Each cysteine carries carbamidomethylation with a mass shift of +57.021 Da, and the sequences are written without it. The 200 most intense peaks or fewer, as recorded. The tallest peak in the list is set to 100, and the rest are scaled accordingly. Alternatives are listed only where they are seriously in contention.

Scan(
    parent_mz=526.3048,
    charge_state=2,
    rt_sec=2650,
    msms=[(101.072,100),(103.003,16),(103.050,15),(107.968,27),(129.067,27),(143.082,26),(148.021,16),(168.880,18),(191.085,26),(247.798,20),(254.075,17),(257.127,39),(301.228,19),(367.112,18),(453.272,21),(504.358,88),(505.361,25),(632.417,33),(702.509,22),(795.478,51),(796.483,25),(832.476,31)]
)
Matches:
1) GAQYQPILR(+6.02)	99%
Modified residues: a heavy SILAC label on R9
Molecular formula: C41[13C]6H76N14O13
Monoisotopic mass: 1050.5918 Da
Explained intensity: 57%
Cleavages seen: 4 of 8
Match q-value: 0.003
Protein's organism: Homo sapiens
Measured neutral mass: 1050.595 Da
Order not shown by the fragments: G1-A2, P6-R9
Peak labels:
504.358  y4
632.417  y5 +Q
795.478  y6 +Y
129.067  b2 +GA
257.127  b3 +Q
101.072  a2
505.361  y4 13C
796.483  y6 13C

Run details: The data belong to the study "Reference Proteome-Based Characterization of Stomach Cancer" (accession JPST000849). Origin (species): Homo sapiens. Sample conditions: strain: SNU-5; material: cells; health: stomach cancer; fraction: fraction 7. Cleaved with trypsin. The peptide ions were fragmented by HCD; the mass spectrometer was Q Exactive.